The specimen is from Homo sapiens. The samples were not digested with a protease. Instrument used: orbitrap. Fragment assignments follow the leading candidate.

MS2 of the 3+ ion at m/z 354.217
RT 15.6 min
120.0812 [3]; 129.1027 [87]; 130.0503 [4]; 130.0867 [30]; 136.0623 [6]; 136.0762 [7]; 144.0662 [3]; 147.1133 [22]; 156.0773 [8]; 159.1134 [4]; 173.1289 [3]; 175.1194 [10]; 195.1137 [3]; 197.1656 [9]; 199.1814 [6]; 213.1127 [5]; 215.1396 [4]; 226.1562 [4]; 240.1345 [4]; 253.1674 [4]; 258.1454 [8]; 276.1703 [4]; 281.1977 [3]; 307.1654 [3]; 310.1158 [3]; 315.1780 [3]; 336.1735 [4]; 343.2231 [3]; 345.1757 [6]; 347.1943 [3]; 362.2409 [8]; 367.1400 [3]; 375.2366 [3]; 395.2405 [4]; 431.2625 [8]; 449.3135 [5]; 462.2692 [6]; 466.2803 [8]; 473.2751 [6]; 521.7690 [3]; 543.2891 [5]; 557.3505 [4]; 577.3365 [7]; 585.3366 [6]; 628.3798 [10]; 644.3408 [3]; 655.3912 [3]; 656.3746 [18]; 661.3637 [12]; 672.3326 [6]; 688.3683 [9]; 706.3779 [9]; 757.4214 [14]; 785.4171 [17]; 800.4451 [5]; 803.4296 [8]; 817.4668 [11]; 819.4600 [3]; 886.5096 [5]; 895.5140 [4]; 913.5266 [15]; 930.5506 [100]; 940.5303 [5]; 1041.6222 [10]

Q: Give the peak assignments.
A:
147.1133  y_1
362.2409  y_3
577.3365  y_5
706.3779  y_6
819.4600  y_7
129.1027  y_1-H2O
130.0867  y_1-NH3
473.2751  y_4-NH3
688.3683  y_6-H2O
345.1757  y_6-NH3^2+

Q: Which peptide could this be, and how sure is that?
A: KLLESQSKK
Probability: 99%
Other possibilities: none close

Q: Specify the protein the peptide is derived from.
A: DBF4-type zinc finger-containing protein 2 (ZDBF2, Q9HCK1), residues 2166 to 2174.